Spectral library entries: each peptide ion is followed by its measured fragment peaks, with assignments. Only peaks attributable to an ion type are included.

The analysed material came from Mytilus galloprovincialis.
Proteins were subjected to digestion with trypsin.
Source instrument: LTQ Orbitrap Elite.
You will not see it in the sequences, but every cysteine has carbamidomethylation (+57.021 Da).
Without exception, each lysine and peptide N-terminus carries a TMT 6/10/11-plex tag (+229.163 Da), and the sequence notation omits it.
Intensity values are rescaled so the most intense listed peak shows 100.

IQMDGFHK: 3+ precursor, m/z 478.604
101.070 5 imm. Q
104.053 8 imm. M
110.071 100 imm. H
120.081 65 imm. F
230.170 92 intact tag
257.171 11 y2^2
315.260 18 a1
343.254 28 b1
376.276 86 y1
471.313 46 b2
513.335 38 y2
574.358 5 a3
602.353 8 b3
717.379 39 b4
774.400 23 b5
Est. probability: 0.99